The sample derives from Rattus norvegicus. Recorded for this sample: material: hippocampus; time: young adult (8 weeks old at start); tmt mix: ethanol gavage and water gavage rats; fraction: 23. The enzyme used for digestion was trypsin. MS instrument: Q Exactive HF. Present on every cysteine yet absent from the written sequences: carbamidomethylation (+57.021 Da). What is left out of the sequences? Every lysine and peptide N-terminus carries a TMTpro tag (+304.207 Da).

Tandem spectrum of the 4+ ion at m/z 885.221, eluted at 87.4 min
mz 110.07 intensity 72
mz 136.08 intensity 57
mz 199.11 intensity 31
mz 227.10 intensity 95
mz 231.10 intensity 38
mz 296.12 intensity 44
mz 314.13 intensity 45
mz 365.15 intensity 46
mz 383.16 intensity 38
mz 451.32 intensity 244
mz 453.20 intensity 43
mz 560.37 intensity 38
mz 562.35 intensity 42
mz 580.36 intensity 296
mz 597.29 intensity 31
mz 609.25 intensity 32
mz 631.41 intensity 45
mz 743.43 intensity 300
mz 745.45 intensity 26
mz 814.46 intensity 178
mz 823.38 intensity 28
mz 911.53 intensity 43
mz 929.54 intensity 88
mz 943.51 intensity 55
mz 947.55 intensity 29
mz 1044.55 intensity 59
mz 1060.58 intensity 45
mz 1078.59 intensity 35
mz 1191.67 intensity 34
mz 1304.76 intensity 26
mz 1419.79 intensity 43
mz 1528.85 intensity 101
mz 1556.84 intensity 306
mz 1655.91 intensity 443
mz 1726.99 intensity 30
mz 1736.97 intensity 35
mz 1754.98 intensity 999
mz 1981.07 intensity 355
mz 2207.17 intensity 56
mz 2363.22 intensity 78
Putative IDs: {"AALAGGTTMIIDHVVPEPESSLTEAYEK": 0.99}
Modified residues: only the fixed ones; Elemental formula: C144[13C]14H255N33[15N]4O51S; Intensity explained: 95%; From protein: Dihydropyrimidinase-related protein 3 (Dpysl3, Q62952); Location: 95-122; Protein's organism: Rattus norvegicus; Precursor neutral mass: 3536.855 Da
Ion assignments: [(451.32, "y1"), (580.36, "y2"), (743.43, "y3"), (814.46, "y4"), (943.51, "y5"), (1044.55, "y6"), (560.37, "b3"), (631.41, "b4"), (745.45, "b6"), (947.55, "b8"), (1078.59, "b9"), (1191.67, "b10"), (1304.76, "b11"), (1419.79, "b12"), (1556.84, "b13"), (1655.91, "b14"), (1754.98, "b15"), (1981.07, "b17"), (2207.17, "b19"), (562.35, "y2-H2O"), (929.54, "b8-H2O"), (1060.58, "b9-H2O"), (1736.97, "b15-H2O"), (2363.22, "b21-H2O"), (1528.85, "a13"), (1726.99, "a15"), (199.11, "internal PE-CO"), (227.10, "internal PE"), (231.10, "internal TE"), (296.12, "internal PES-H2O"), (314.13, "internal PES"), (453.20, "internal PEPE"), (110.07, "immonium H"), (136.08, "immonium Y")]